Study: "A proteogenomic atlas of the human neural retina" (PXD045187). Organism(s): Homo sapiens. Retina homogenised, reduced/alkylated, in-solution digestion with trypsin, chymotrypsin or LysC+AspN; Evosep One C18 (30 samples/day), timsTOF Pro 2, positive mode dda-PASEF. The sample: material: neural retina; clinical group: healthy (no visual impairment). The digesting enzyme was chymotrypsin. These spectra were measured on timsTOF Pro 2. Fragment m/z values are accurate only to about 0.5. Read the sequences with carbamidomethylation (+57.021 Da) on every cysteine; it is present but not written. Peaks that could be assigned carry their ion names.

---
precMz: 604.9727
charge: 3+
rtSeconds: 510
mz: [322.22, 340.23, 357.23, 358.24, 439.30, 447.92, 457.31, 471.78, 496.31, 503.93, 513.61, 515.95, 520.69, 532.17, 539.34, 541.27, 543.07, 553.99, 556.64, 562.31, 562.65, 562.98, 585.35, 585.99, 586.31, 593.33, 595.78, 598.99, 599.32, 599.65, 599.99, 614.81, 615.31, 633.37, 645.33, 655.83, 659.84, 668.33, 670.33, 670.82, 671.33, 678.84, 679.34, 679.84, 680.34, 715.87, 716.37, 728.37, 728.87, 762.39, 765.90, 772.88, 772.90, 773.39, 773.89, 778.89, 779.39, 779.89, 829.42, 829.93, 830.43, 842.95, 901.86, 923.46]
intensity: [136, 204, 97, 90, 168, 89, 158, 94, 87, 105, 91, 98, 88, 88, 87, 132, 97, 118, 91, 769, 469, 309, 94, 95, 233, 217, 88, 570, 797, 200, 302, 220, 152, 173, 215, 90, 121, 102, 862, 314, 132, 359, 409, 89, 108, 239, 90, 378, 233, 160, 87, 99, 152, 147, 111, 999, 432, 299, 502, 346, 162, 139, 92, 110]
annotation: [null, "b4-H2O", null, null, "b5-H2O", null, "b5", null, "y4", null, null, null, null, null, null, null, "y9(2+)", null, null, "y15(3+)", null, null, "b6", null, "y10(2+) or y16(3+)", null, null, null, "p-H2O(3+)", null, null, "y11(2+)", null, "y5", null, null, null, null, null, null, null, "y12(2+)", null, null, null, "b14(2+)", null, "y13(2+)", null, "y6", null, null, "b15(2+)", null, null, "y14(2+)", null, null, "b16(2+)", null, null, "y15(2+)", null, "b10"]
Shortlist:
  GAKTVQGSGHQEHINIH (secure, 99%)
Modifications: none
Molecular formula: C76H121N27O25
Error: -3.5 ppm
Explained intensity: 42%
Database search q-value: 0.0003
Taxon: Homo sapiens
Termini: one end was not made by the enzyme
Residues the ladder does not order: G1-A2, G7-S8, G9-H10